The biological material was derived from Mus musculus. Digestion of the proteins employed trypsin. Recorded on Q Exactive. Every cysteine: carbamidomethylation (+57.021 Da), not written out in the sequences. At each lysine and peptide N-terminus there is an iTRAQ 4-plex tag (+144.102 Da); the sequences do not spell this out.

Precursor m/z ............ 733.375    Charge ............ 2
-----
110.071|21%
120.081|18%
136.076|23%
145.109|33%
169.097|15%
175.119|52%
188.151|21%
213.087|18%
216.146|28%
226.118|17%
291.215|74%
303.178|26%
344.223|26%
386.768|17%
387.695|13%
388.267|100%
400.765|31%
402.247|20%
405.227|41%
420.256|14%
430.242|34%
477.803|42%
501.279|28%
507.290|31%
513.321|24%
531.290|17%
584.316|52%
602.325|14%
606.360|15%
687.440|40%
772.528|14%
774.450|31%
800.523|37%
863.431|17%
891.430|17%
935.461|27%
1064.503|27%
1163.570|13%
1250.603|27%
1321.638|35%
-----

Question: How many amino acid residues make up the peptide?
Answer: Number of residues: 12.

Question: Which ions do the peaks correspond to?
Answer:
* 175.119 = y1
* 405.227 = y3
* 145.109 = cleaved tag
* 216.146 = b1
* 1250.603 = y11
* 1064.503 = y9
* 935.461 = y8
* 303.178 = b2
* 188.151 = a1
* 402.247 = b3
* 531.290 = b4
* 1163.570 = y10

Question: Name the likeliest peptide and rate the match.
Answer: ASVESLSQDVMR 99%

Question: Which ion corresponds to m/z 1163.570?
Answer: m/z 1163.570 is y10: the last 10 residues (VESLSQDVMR), charge 1+.

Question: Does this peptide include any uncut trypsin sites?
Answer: Zero.

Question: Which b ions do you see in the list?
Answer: b1, b2, b3 and b4.